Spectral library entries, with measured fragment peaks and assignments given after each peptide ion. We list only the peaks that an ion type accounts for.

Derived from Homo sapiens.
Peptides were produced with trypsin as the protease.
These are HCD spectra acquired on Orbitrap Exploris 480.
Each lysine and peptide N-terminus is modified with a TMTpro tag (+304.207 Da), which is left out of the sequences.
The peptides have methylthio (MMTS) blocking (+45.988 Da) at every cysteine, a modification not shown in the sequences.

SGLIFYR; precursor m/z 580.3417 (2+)
175.119   100 y1
562.352   76 b3
120.081   66 imm. F
136.076   58 imm. Y
675.436   41 b4
321.156   29 y2-NH3
449.268   24 b2
534.357   23 a3
283.144   23 FY-CO internal
158.093   21 y1-NH3
468.224   18 y3-NH3
305.214   17 intact tag
485.251   16 y3
338.183   13 y2
112.087   12 imm. R-NH3
822.505   11 b5
768.439   10 y6
311.139   7 FY internal
284.197   7 GLI internal
647.442   6 a4
392.247   6 b1
598.335   6 y4
261.161   6 IF internal
233.165   5 IF-CO internal
157.109   5 y1-H2O
794.511   4 a5
Conf.: 99%

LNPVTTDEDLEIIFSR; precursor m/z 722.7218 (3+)
532.342   100 b2
418.300   20 b1
764.430   12 y6
175.119   11 y1
305.215   10 intact tag
120.081   10 imm. F
409.220   9 y3
522.304   8 y4
877.516   8 y7
728.466   8 b4
635.387   8 y5
992.544   8 y8
1438.710   7 y12
504.348   6 a2
829.512   6 b5
1122.598   5 y9 isotope
185.093   5 TT-H2O internal
360.103   5 DED internal
1237.617   4 y10 isotope
217.082   4 TD internal
390.305   4 a1
1121.587   4 y9
262.152   4 y2
243.135   4 LE internal
392.193   3 y3-NH3
629.395   3 b3
245.125   3 y2-NH3
358.161   3 EDL internal
1236.616   3 y10
203.103   3 TT internal
245.078   3 DE internal
229.119   3 DL internal
700.469   3 a4
Conf.: 99%

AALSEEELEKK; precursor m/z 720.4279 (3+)
305.215   100 intact tag
451.320   61 y1
376.252   59 b1
447.289   45 b2
560.372   38 b3
1034.537   31 b7
905.489   18 b6
348.257   17 a1
1276.660   16 b9
647.406   15 b4
419.294   12 a2
776.448   12 b5
883.622   12 y2
1147.615   11 b8
532.379   9 a3
Conf.: 99%

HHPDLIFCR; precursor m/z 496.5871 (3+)
110.071   100 imm. H
120.081   38 imm. F
442.273   30 b1
305.215   23 intact tag
414.278   22 a1
175.119   17 y1
697.353   13 y5
326.171   8 PDL internal
909.430   7 y7
812.380   7 y6
471.185   5 y3
584.269   5 y4
307.089   4 y2-NH3
158.093   4 y1-NH3
Conf.: 99%

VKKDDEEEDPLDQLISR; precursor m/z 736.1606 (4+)
941.541   100 y8
616.378   54 y5
175.119   20 y1
667.703   17 b9+++
731.406   13 y6
305.214   13 intact tag
262.151   9 y2
1443.704   8 y12
404.283   7 b1
924.512   6 y8-NH3
375.236   6 y3
500.319   6 b5+++
326.172   6 DPL internal
488.319   6 y4
1056.571   5 y9
567.313   5 PLDQL internal
376.288   5 a1
245.125   5 y2-NH3
158.093   5 y1-NH3
1558.728   5 y13
844.489   5 y7
1185.612   5 y10
586.347   5 b7+++
454.230   4 PLDQ internal
244.093   4 DQ internal
776.093   4 b12+++
599.352   4 y5-NH3
629.360   4 b8+++
357.177   4 LDQ internal
543.334   3 b6+++
Conf.: 99%

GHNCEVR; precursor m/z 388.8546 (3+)
110.071   100 imm. H
362.236   41 b1
175.119   26 y1
274.188   21 y2
305.215   12 intact tag
666.270   11 y5
158.093   8 y1-NH3
552.227   7 y4
250.151   7 b2++
334.241   7 a1
649.243   6 y5-NH3
499.295   6 b2
257.161   5 y2-NH3
112.087   4 imm. R-NH3
307.173   4 b3++
403.230   3 y3
471.300   3 a2
279.047   3 CE internal
393.090   3 NCE internal
264.048   3 NC internal
385.220   2 y3-H2O
236.052   2 NC-CO internal
252.109   2 HN internal
251.052   2 CE-CO internal
803.331   1 y6
393.655   1 y6-NH3++
Conf.: 99%